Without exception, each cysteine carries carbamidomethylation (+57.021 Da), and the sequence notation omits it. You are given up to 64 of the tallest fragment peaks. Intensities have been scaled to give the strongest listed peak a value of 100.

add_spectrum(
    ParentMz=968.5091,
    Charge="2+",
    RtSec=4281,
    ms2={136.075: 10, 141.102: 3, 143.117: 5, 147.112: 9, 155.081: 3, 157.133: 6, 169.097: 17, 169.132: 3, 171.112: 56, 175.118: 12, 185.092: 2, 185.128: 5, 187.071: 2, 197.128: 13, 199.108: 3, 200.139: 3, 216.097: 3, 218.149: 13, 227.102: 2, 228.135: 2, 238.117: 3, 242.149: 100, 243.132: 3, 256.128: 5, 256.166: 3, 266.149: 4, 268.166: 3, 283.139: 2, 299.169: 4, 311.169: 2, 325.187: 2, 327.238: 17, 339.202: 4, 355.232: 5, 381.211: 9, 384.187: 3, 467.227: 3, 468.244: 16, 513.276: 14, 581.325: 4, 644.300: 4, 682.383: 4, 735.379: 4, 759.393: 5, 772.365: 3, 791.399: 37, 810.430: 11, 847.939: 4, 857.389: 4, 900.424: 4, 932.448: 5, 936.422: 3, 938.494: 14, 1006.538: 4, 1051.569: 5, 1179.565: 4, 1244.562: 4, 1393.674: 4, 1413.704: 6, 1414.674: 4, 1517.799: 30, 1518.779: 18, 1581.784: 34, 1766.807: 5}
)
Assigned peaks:
y1: 147.112
y2: 218.149
y3: 381.211
y4: 468.244
y5: 581.325
y6: 682.383
y7: 810.430
y8: 938.494
y9: 1051.569
y12: 1413.704
y14: 1581.784
y14 2+: 791.399
y15 2+: 847.939
b2: 171.112
b3: 242.149
b4: 355.232
y2-H2O: 200.139
y14-CH4SO 2+: 759.393
a2: 143.117
a4: 327.238
internal-PA-CO: 141.102
internal-AL-CO: 157.133
internal-PA: 169.097
internal-AL: 185.128
internal-SQ: 216.097
internal-PAS-H2O: 238.117
internal-PAS: 256.128
internal-AAL: 256.166
internal-PASQ: 384.187
internal-PASQM(+15.99)I: 644.300
imm. Y: 136.075
Suggested sequence: VAALPASQM(+15.99)IQQTLSYAK
Confidence: near certain, 99%
Theoretical neutral mass: 1935.0135 Da
Bond coverage: 13 of 17
Species: Phaeocystis antarctica
Observed mass: 1935.004 Da
Stretches of unproven order: V1-A2, P5-A6, S7-M9

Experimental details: The sample under study is from Phaeocystis antarctica. Digestion protease: trypsin. Instrument used: Q Exactive.